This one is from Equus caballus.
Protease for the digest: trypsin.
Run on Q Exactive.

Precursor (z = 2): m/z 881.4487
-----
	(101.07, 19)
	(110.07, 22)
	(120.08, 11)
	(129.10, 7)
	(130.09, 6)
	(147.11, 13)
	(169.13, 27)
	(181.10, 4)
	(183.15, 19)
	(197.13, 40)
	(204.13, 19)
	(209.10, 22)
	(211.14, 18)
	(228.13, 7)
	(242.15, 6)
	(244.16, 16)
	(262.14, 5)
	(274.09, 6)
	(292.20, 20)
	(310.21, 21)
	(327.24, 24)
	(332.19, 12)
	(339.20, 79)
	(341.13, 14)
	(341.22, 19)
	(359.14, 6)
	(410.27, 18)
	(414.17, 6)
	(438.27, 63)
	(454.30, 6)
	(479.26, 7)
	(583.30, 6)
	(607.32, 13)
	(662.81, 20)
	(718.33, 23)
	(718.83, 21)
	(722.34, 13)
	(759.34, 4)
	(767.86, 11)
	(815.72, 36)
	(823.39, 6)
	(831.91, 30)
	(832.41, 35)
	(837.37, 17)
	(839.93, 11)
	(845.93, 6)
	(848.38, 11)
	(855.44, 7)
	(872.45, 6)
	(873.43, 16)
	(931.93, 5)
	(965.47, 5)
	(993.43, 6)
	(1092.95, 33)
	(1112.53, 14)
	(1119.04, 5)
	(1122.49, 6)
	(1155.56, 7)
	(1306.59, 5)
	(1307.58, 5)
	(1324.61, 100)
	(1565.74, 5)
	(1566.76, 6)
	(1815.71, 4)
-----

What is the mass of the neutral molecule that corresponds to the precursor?
A neutral mass of 1760.883 Da follows from (m/z − 1.00728) × 2.

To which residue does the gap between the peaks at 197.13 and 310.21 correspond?
The gap equals 113.08 and corresponds to leucine or isoleucine (L/I), which has a residue mass of 113.08.

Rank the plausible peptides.
VPLQPDFKDDQFQGK 0.99

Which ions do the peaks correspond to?
147.11 [y1]; 204.13 [y2]; 332.19 [y3]; 479.26 [y4]; 607.32 [y5]; 722.34 [y6]; 837.37 [y7]; 965.47 [y8]; 1112.53 [y9]; 1324.61 [y11]; 662.81 [y11++]; 831.91 [y14++]; 197.13 [b2]; 310.21 [b3]; 438.27 [b4]; 1155.56 [b10]; 129.10 [y1-H2O]; 130.09 [y1-NH3]; 1306.59 [y11-H2O]; 1307.58 [y11-NH3]; 718.33 [y12-NH3++]; 823.39 [y14-NH3++]; 292.20 [b3-H2O]; 169.13 [a2]; 410.27 [a4]; 872.45 [p-H2O++]; 183.15 [int PL-CO]; 211.14 [int PL]; 242.15 [int LQ]; 339.20 [int PLQ]; 101.07 [Imm-Q]; 120.08 [Imm-F]; 832.41 [y14++ isotope]

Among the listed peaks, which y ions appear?
y1, y2, y3, y4, y5, y6, y7, y8, y9, y11 and y14.